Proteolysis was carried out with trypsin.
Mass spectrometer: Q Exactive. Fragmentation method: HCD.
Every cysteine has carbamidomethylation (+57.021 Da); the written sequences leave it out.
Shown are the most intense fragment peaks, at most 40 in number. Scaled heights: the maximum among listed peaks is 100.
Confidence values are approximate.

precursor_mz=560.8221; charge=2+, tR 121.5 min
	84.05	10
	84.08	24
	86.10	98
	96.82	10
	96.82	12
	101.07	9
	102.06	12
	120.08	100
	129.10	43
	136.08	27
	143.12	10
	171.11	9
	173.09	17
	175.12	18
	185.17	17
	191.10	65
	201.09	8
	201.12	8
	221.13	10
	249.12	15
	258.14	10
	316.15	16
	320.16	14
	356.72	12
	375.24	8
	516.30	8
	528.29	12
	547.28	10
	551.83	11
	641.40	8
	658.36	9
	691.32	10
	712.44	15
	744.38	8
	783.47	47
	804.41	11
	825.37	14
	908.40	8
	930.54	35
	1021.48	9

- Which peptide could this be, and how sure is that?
  KLTVQAAAFTA (confidence 0.99)

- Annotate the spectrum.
  191.10 [y2], 641.40 [b6], 712.44 [b7], 356.72 [b7++], 783.47 [b8], 930.54 [b9], 516.30 [b10++], 173.09 [y2-H2O], 320.16 [y3-H2O], 201.12 [internal TV], 221.13 [internal FT-CO], 249.12 [internal FT], 84.05 [immonium Q-NH3], 84.08 [immonium K-NH3], 86.10 [immonium L/I], 101.07 [immonium Q], 120.08 [immonium F]

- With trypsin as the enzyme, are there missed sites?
  1 left uncut: after K1.

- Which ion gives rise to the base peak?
  m/z 120.08 represents immonium F, namely the immonium ion of phenylalanine.